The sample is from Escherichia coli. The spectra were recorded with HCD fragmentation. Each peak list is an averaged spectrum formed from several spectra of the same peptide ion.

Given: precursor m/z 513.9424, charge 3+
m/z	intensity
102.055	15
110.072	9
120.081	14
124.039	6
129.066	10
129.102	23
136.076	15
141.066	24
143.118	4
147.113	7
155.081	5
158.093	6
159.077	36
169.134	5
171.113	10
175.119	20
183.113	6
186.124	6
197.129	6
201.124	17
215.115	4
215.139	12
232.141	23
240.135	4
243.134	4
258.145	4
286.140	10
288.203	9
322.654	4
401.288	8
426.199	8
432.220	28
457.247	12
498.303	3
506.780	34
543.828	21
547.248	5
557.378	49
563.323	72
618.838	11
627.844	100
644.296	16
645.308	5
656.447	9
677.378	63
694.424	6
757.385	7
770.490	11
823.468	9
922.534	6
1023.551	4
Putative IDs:
- GEVELVRLPDAEGR (99%)
PTMs: none; Protein: Inducible ornithine decarboxylase (speF, P24169)
Identified fragments: 102.055 imm. E, 158.093 y1-NH3, 159.077 a2, 175.119 y1, 215.115 y2-NH3, 215.139 int(EL-CO), 232.141 y2, 243.134 int(EL), 258.145 a3, 286.140 b3, 322.654 y6^2, 432.220 y4, 457.247 y8^2, 498.303 int(ELVR), 506.780 y9^2, 547.248 y5, 563.323 y10^2, 618.838 y11-H2O^2, 627.844 y11^2, 644.296 y6, 645.308 y6 isotope, 677.378 y12^2, 757.385 y7